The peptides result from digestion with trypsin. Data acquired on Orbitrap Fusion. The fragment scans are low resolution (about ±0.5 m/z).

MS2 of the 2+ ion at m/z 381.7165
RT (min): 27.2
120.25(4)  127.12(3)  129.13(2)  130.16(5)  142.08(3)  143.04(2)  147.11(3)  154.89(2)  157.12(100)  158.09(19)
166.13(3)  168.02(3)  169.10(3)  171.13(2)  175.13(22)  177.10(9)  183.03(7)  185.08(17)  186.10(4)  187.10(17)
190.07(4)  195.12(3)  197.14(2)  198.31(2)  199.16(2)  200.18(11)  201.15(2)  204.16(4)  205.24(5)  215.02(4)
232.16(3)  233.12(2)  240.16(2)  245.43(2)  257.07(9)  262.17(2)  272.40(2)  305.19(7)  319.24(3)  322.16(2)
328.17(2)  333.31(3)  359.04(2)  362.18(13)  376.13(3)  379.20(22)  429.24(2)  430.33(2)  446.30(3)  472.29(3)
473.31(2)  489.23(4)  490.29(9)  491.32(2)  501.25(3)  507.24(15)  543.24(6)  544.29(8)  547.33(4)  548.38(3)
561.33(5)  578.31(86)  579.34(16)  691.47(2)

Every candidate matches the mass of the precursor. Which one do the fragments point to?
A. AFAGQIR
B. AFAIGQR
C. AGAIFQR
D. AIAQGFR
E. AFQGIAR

Answer: D (AIAQGFR).

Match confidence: very strong
Fragment ions: 175.13: y1 +R, 322.16: y2 +F, 379.20: y3 +G, 507.24: y4 +Q, 578.31: y5 +A, 691.47: y6 +I, 185.08: b2 +AI, 305.19: y2-NH3, 362.18: y3-NH3, 490.29: y4-NH3, 157.12: a2 or y1-H2O, 491.32: y4-NH3 isotope, 579.34: y5 isotope